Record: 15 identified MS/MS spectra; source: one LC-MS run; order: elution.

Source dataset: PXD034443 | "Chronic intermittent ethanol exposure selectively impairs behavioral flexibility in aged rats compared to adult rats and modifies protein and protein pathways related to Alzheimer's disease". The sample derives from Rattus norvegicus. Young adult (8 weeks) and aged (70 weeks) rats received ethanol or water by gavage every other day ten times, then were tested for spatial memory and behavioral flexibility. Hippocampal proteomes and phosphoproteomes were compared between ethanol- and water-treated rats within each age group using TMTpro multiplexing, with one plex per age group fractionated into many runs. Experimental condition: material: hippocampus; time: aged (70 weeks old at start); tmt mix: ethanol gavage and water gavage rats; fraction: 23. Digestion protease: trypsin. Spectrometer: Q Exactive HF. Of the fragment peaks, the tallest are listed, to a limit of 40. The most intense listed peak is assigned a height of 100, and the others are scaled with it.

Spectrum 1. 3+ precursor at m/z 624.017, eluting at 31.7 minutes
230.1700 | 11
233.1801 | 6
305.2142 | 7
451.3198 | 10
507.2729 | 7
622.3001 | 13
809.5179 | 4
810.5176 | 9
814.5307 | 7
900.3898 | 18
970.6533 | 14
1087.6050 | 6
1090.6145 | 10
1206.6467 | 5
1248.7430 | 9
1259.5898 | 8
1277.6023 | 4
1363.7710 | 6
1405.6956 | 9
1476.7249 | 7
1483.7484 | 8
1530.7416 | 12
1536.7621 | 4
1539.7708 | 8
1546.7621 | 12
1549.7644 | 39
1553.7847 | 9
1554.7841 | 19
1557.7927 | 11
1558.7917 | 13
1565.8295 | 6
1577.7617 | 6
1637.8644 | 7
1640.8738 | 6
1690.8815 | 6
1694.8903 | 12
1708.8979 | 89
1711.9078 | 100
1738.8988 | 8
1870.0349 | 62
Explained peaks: cleaved tag at 305.21 | y1 at 451.32 | b2 at 507.27 | b3 at 622.30 | b5 at 900.39 | y3 at 970.65 | y5 at 1248.74 | y6 at 1363.77 | parent at 1870.03
Likeliest peptide: [+304.2071]-SDDYDSK[+304.2071]K[+304.2071]
Reliability: 0.90
Theoretical neutral mass: 1869.0301 Da; Share of listed intensity explained: 24%; Species: Rattus norvegicus; Neutral mass: 1869.029 Da; Order not fixed by the main ion series: S1-D2, Y4-D5, S6-K7

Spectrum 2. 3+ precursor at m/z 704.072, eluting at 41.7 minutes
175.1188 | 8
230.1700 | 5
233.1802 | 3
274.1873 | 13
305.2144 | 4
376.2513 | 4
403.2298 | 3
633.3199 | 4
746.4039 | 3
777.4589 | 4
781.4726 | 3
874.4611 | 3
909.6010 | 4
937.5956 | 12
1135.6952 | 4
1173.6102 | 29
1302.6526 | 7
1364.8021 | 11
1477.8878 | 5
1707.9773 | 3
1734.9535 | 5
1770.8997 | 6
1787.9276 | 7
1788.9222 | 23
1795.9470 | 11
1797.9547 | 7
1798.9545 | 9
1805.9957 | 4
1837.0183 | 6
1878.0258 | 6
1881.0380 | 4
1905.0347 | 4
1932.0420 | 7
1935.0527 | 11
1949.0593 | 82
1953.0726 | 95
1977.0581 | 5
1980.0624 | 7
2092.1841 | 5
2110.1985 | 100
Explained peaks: y1 at 175.12 | y2 at 274.19 | cleaved tag at 305.21 | b1 at 376.25 | y3 at 403.23 | y5 at 633.32 | y6 at 746.40 | y7 at 874.46 | a3 at 909.60 | b3 at 937.60 | b5 at 1135.70 | y10 at 1173.61 | y11 at 1302.65 | b7 at 1364.80 | b8 at 1477.89 | b10 at 1707.98 | y12 at 1734.95 | b11 at 1837.02 | parent at 2110.20
Likeliest peptide: [+304.2071]-AK[+304.2071]EPTTQITEEVR
Reliability: 0.99
Theoretical neutral mass: 2109.1927 Da; Share of listed intensity explained: 43%; Species: Rattus norvegicus; Neutral mass: 2109.194 Da; Order not fixed by the main ion series: P4-T5, T9-E10

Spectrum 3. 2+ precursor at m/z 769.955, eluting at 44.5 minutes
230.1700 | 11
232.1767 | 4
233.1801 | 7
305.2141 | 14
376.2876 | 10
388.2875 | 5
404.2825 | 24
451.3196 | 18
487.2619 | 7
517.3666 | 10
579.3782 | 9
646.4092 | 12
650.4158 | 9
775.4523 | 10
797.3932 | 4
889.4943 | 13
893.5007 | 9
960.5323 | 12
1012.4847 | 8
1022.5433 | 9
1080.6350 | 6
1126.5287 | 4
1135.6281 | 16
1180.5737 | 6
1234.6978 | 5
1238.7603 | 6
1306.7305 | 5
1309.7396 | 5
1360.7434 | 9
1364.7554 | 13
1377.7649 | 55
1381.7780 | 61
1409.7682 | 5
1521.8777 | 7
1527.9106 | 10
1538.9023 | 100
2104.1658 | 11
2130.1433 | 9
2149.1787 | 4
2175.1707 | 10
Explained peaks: cleaved tag at 305.21 | a1 at 376.29 | b1 at 404.28 | y1 at 451.32 | b2 at 517.37 | y2 at 579.38 | b3 at 646.41 | y3 at 650.42 | b4 at 775.45 | b5 at 889.49 | y5 at 893.50 | b6 at 960.53 | y6 at 1022.54 | y7 at 1135.63 | parent at 1538.90
Likeliest peptide: [+304.2071]-VLEENAQK[+304.2071]
Reliability: 0.99
Theoretical neutral mass: 1537.8961 Da; Share of listed intensity explained: 50%; Species: Rattus norvegicus; Neutral mass: 1537.895 Da; Order not fixed by the main ion series: none

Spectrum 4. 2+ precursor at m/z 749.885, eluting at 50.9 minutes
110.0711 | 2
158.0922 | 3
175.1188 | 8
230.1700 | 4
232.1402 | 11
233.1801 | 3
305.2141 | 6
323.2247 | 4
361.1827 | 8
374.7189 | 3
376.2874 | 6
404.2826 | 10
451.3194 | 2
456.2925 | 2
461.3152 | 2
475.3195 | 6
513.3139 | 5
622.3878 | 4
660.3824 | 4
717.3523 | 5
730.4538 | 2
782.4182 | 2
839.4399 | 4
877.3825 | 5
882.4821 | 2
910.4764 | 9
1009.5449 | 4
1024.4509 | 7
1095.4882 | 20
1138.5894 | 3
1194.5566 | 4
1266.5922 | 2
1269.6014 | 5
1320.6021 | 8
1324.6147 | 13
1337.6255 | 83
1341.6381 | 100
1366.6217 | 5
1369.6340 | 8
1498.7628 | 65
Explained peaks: y1-NH3 at 158.09 | y1 at 175.12 | y2 at 232.14 | cleaved tag at 305.21 | y3 at 361.18 | a1 at 376.29 | b1 at 404.28 | b2 at 475.32 | b3 at 622.39 | y7 at 717.35 | b4 at 782.42 | b5 at 839.44 | y8 at 877.38 | a6 at 882.48 | b6 at 910.48 | b7 at 1009.54 | y9 at 1024.45 | y10 at 1095.49 | b8 at 1138.59 | parent at 1498.76
Likeliest peptide: [+304.2071]-VAFC[+57.0215]GAVEEGR
Reliability: 0.99
Theoretical neutral mass: 1497.7571 Da; Share of listed intensity explained: 42%; Species: Rattus norvegicus; Neutral mass: 1497.755 Da; Order not fixed by the main ion series: none

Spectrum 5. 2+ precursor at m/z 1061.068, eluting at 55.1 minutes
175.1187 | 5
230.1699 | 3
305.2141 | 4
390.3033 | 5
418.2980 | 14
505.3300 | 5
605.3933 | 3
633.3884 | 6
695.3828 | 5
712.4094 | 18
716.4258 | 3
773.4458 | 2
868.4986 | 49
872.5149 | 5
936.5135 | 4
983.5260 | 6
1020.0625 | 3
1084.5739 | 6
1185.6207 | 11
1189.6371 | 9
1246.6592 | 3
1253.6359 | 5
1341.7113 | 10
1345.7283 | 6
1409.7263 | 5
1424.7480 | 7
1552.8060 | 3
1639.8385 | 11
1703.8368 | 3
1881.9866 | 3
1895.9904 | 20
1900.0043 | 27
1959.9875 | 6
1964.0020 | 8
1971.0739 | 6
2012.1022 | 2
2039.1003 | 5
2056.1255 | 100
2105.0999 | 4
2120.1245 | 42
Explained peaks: y1 at 175.12 | cleaved tag at 305.21 | a1 at 390.30 | b1 at 418.30 | b2 at 505.33 | a3 at 605.39 | b3 at 633.39 | y6-NH3 at 695.38 | y6 at 712.41 | b4-CH4SO at 716.43 | b5-CH4SO at 773.45 | y8 at 868.50 | b6-CH4SO at 872.51 | b6 at 936.51 | y9 at 983.53 | y10 at 1084.57 | y11 at 1185.62 | b9-CH4SO at 1189.64 | b10-CH4SO at 1246.66 | b9 at 1253.64 | y13 at 1341.71 | b11-CH4SO at 1345.73 | b11 at 1409.73 | y14-CH4SO at 1424.75 | y15-CH4SO at 1552.81 | y16-CH4SO at 1639.84 | y16 at 1703.84
Likeliest peptide: [+304.2071]-LSQM[+15.9949]GVTTDGVPAQQLR
Reliability: 0.99
Theoretical neutral mass: 2120.1220 Da; Share of listed intensity explained: 48%; Species: Rattus norvegicus; Neutral mass: 2120.121 Da; Order not fixed by the main ion series: G5-V6, G10-V11, P12-L16

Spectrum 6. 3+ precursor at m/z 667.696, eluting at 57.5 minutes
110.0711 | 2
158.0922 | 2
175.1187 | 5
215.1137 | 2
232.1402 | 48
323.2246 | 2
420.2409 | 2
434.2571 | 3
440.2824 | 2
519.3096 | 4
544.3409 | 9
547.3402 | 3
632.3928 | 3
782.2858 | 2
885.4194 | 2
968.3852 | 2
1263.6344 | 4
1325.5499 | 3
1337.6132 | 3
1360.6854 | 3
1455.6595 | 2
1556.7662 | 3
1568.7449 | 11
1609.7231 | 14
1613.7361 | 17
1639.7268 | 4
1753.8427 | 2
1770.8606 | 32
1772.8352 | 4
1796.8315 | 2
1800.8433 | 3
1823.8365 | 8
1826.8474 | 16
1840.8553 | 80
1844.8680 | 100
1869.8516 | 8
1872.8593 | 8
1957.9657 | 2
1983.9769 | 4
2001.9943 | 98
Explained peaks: y1-NH3 at 158.09 | y1 at 175.12 | b3 at 544.34 | y12 at 1263.63 | y13 at 1360.69
Likeliest peptide: [+304.2071]-APAPPPAASFTSAEVQR
Reliability: 0.90
Theoretical neutral mass: 2000.0652 Da; Share of listed intensity explained: 4%; Neutral mass: 2000.066 Da; Order not fixed by the main ion series: A1-A3, P6-Q16

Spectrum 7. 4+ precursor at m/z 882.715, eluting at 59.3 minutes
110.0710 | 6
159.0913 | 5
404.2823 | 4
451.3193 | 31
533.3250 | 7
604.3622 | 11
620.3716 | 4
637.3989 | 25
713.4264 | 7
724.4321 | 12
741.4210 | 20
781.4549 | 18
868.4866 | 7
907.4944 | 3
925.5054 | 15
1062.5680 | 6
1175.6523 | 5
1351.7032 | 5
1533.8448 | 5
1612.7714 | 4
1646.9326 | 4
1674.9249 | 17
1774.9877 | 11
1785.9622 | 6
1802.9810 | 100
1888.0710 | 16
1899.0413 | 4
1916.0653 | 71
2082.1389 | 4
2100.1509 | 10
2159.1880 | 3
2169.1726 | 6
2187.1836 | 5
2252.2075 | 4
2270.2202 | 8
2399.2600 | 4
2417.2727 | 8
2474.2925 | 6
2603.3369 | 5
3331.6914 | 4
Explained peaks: H immonium at 110.07 | W immonium at 159.09 | b1 at 404.28 | y1 at 451.32 | b2 at 533.33 | b3 at 604.36 | y2-NH3 at 620.37 | y2 at 637.40 | a4 at 713.43 | y3 at 724.43 | b4 at 741.42 | y4 at 781.45 | y5 at 868.49 | y6-H2O at 907.49 | y6 at 925.51 | b9 at 1351.70 | y13 at 1612.77 | a12 at 1646.93 | b12 at 1674.92 | a13 at 1774.99 | b13-NH3 at 1785.96 | b13 at 1802.98 | a14 at 1888.07 | b14-NH3 at 1899.04 | b14 at 1916.07 | b16-H2O at 2082.14 | b16 at 2100.15 | a17 at 2159.19 | b17-H2O at 2169.17 | b17 at 2187.18 | b18-H2O at 2270.22 | b19-H2O at 2399.26 | b19 at 2417.27 | b20 at 2474.29 | b21 at 2603.34
Likeliest peptide: [+304.2071]-VEAHPENNRPIIQIPSSTEGEGSGSWK[+304.2071]
Reliability: 0.99
Theoretical neutral mass: 3526.8302 Da; Share of listed intensity explained: 95%; Species: Rattus norvegicus; Neutral mass: 3526.831 Da; Order not fixed by the main ion series: P5-R9, P10-I12, P15-S16, T18-E19

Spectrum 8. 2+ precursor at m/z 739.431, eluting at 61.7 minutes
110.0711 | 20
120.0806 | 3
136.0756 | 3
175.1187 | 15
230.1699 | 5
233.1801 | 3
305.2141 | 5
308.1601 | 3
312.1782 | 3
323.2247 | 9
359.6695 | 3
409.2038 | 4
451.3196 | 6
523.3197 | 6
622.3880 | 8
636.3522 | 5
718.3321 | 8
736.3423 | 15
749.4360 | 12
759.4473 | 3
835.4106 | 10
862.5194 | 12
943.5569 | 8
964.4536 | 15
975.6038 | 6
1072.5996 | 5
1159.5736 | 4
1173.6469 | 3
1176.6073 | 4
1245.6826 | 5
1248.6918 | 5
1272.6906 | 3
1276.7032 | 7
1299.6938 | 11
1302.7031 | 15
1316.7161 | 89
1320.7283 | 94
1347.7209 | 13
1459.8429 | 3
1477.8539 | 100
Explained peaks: y1 at 175.12 | cleaved tag at 305.21 | b3 at 636.35 | b4 at 749.44 | b5 at 862.52 | y8 at 943.56 | b6 at 975.60 | y9 at 1072.60 | parent at 1477.85
Likeliest peptide: [+304.2071]-TETLLLQAER
Reliability: 0.90
Theoretical neutral mass: 1476.8472 Da; Share of listed intensity explained: 30%; Neutral mass: 1476.847 Da; Order not fixed by the main ion series: Q7-E9

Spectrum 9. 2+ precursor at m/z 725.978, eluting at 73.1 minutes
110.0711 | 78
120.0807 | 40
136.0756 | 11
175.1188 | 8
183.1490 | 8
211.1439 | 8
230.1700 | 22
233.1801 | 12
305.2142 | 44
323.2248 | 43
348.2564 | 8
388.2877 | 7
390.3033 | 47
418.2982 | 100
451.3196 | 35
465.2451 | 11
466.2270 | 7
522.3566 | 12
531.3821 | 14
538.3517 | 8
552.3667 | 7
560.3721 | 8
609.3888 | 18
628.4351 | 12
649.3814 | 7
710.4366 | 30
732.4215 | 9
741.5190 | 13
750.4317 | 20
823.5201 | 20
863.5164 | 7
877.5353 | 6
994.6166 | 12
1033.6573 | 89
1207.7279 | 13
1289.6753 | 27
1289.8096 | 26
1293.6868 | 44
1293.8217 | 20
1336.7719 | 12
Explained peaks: int PI-CO at 183.15 | int PI at 211.14 | cleaved tag at 305.21 | a1 at 390.30 | b1 at 418.30 | y1 at 451.32 | y2 at 522.36 | y3 at 609.39 | b3 at 628.44 | y4 at 710.44 | b4 at 741.52 | y5 at 823.52 | y7 at 1033.66
Likeliest peptide: [+304.2071]-IPIITSAK[+304.2071]
Reliability: 0.99
Theoretical neutral mass: 1449.9416 Da; Share of listed intensity explained: 47%; Neutral mass: 1449.941 Da; Order not fixed by the main ion series: P2-I3

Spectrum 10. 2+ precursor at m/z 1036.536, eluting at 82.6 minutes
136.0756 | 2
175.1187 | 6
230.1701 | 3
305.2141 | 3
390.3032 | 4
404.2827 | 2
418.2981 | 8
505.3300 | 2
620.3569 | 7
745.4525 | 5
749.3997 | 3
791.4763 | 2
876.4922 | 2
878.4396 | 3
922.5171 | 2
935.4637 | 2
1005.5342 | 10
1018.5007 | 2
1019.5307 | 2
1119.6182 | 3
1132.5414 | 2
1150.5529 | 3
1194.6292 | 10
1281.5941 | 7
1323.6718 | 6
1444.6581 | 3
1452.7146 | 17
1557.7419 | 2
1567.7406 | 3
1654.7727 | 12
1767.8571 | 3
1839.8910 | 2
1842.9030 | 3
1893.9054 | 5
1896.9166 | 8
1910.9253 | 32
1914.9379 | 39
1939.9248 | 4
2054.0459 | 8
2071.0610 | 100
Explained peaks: Y immonium at 136.08 | y1 at 175.12 | cleaved tag at 305.21 | a1 at 390.30 | b1 at 418.30 | b2 at 505.33 | b3 at 620.36 | b4 at 749.40 | y6 at 791.48 | b5 at 878.44 | y7 at 922.52 | b6 at 935.46 | b7-H2O at 1018.50 | y8-NH3 at 1019.53 | b8-H2O at 1132.54 | b8 at 1150.55 | y10 at 1194.63 | b9 at 1281.59 | y11 at 1323.67 | b10 at 1444.66 | y12 at 1452.71 | b11 at 1557.74 | y13 at 1567.74 | y14 at 1654.77
Likeliest peptide: [+304.2071]-LSDEEGTNMYLQLVR
Reliability: 0.99
Theoretical neutral mass: 2071.0580 Da; Share of listed intensity explained: 33%; Species: Rattus norvegicus; Neutral mass: 2071.057 Da; Order not fixed by the main ion series: T7-N8, Q12-V14

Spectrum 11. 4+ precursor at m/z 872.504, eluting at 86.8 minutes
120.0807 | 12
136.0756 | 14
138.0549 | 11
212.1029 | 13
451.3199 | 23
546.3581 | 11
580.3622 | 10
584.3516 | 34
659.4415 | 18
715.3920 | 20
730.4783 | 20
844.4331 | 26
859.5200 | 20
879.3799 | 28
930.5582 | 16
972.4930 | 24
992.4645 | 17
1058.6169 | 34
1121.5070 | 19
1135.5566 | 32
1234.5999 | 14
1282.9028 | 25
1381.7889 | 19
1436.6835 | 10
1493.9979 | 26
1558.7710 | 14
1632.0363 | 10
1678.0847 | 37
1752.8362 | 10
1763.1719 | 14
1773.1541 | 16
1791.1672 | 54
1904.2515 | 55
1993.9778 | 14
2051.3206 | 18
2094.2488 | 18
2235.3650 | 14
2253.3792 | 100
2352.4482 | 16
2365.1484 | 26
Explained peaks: F immonium at 120.08 | Y immonium at 136.08 | int PN at 212.10 | y5 at 584.35 | y6 at 715.39 | y7 at 844.43 | y8 at 972.49 | y9 at 1135.56 | b3 at 1282.90 | y12 at 1436.68 | b5 at 1494.00 | b7 at 1678.08 | a8 at 1763.17 | b8-H2O at 1773.15 | b8 at 1791.17 | b9 at 1904.25 | b10 at 2051.32 | b12-H2O at 2235.37 | b12 at 2253.38 | b13 at 2352.45
Likeliest peptide: [+304.2071]-K[+304.2071]LK[+304.2071]PNPSLLFSDVYQEMPAQLR
Reliability: 0.99
Theoretical neutral mass: 3485.9890 Da; Share of listed intensity explained: 61%; Species: Rattus norvegicus; Neutral mass: 3485.987 Da; Order not fixed by the main ion series: K1-K3, P4-N5, P6-S7, S11-D12, P18-R22

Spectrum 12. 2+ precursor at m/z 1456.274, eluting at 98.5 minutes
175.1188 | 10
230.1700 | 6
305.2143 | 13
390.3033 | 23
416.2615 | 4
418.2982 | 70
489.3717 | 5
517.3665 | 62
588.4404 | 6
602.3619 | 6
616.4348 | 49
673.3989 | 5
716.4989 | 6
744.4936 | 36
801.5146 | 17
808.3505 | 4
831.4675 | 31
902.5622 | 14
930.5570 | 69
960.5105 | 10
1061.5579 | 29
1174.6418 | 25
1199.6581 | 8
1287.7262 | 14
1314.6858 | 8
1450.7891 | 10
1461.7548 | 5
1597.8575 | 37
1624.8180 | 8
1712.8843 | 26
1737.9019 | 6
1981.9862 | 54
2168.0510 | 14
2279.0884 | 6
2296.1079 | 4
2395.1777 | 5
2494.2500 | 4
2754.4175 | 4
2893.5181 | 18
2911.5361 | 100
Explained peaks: y1 at 175.12 | cleaved tag at 305.21 | a1 at 390.30 | y3 at 416.26 | b1 at 418.30 | a2 at 489.37 | b2 at 517.37 | a3 at 588.44 | y5 at 602.36 | b3 at 616.43 | y6 at 673.40 | a4 at 716.50 | b4 at 744.49 | b5 at 801.51 | y8 at 831.47 | a6 at 902.56 | b6 at 930.56 | y9 at 960.51 | y10 at 1061.56 | y11 at 1174.64 | b9 at 1199.66 | y12 at 1287.73 | b10 at 1314.69 | y13 at 1450.79 | b11 at 1461.75 | y14 at 1597.86 | b12 at 1624.82 | y15 at 1712.88 | b13 at 1737.90 | y18 at 1981.99 | y20 at 2168.05 | y21-NH3 at 2279.09 | y21 at 2296.11 | y22 at 2395.18 | y23 at 2494.25 | parent at 2911.54
Likeliest peptide: [+304.2071]-IVVQGEPGDDFYIITEGTASVLQR
Reliability: 0.99
Theoretical neutral mass: 2910.5299 Da; Share of listed intensity explained: 96%; Species: Rattus norvegicus; Neutral mass: 2910.533 Da; Order not fixed by the main ion series: P7-D9, G17-T18, S20-V21, L22-Q23

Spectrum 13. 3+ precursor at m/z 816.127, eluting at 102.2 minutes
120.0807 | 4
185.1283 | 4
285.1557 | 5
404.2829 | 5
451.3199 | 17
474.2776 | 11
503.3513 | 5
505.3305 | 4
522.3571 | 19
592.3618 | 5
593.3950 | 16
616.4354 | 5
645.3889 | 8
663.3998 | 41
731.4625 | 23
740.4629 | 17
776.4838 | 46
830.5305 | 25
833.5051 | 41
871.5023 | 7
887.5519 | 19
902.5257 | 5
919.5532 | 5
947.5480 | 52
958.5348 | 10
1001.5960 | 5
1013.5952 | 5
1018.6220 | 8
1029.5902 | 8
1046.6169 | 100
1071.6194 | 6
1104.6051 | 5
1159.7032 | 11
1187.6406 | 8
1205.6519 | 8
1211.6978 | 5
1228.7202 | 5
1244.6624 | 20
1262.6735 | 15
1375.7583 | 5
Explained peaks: F immonium at 120.08 | b1 at 404.28 | y1 at 451.32 | b2 at 503.35 | y2-NH3 at 505.33 | y2 at 522.36 | y3 at 593.40 | b3 at 616.44 | b4 at 731.46 | y4 at 740.46 | b5 at 830.53 | y5 at 871.50 | b6 at 887.55 | y6 at 958.53 | y7 at 1071.62 | b8 at 1104.61 | b9-H2O at 1187.64 | b9 at 1205.65 | b10-H2O at 1244.66 | b10 at 1262.67 | b11 at 1375.76
Likeliest peptide: [+304.2071]-VVLDVGC[+57.0215]GTGILSMFAAK[+304.2071]
Reliability: 0.99
Theoretical neutral mass: 2445.3621 Da; Share of listed intensity explained: 40%; Neutral mass: 2445.359 Da; Order not fixed by the main ion series: C7-G8

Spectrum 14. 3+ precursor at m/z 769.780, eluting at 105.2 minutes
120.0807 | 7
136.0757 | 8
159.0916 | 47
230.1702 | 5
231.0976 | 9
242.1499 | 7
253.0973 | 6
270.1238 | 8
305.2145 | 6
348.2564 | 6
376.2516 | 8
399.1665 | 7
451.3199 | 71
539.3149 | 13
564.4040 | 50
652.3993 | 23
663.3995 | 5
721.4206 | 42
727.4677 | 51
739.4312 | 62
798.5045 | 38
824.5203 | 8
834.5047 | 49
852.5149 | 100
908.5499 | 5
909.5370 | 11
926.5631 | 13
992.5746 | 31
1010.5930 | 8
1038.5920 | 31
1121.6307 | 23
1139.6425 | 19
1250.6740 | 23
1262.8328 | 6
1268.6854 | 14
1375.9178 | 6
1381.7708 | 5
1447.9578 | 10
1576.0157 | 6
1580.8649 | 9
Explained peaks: Y immonium at 136.08 | W immonium at 159.09 | int TE at 231.10 | int LQ at 242.15 | cleaved tag at 305.21 | a1 at 348.26 | b1 at 376.25 | y1 at 451.32 | b2 at 539.31 | y2 at 564.40 | b3 at 652.40 | b4-H2O at 721.42 | y3 at 727.47 | b4 at 739.43 | y4 at 798.50 | a5 at 824.52 | b5-H2O at 834.50 | b5 at 852.51 | y5-NH3 at 909.54 | y5 at 926.56 | a6 at 1010.59 | b6 at 1038.59 | b7-H2O at 1121.63 | b7 at 1139.64 | b8-H2O at 1250.67 | b8 at 1268.69 | b9 at 1381.77 | b11 at 1580.86
Likeliest peptide: [+304.2071]-AYLSIWTELQAYIK[+304.2071]
Reliability: 0.99
Theoretical neutral mass: 2306.3172 Da; Share of listed intensity explained: 88%; Species: Rattus norvegicus; Neutral mass: 2306.318 Da; Order not fixed by the main ion series: none

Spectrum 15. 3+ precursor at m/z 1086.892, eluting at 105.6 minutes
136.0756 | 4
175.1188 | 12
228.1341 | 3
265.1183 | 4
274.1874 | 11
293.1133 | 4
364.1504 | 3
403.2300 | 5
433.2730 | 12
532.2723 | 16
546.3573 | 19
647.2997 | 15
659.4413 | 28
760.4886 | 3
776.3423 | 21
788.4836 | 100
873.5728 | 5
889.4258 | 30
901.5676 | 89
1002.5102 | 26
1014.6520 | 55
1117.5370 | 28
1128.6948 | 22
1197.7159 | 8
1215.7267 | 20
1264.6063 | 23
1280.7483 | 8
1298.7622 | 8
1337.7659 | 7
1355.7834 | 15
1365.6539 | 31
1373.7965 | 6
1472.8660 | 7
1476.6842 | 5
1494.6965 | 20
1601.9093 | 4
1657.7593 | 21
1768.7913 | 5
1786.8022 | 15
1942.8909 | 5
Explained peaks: Y immonium at 136.08 | y1 at 175.12 | int LN at 228.13 | int EY-CO at 265.12 | y2 at 274.19 | int EY at 293.11 | int TFD at 364.15 | y3 at 403.23 | b1 at 433.27 | y4 at 532.27 | b2 at 546.36 | y5 at 647.30 | b3 at 659.44 | a4 at 760.49 | y6 at 776.34 | b4 at 788.48 | a5 at 873.57 | y7 at 889.43 | b5 at 901.57 | y8 at 1002.51 | b6 at 1014.65 | y9 at 1117.54 | b7 at 1128.69 | b8-H2O at 1197.72 | b8 at 1215.73 | y10 at 1264.61 | b9-H2O at 1298.76 | b10-H2O at 1355.78 | y11 at 1365.65 | b10 at 1373.80 | b11 at 1472.87 | y12-H2O at 1476.68 | y12 at 1494.70 | b12 at 1601.91 | y13 at 1657.76 | y14-H2O at 1768.79 | y14 at 1786.80 | y16 at 1942.89
Likeliest peptide: [+304.2071]-QILEILNSTGVEYETFDILEDEEVR
Reliability: 0.99
Theoretical neutral mass: 3257.6516 Da; Share of listed intensity explained: 98%; Species: Rattus norvegicus; Neutral mass: 3257.654 Da; Order not fixed by the main ion series: none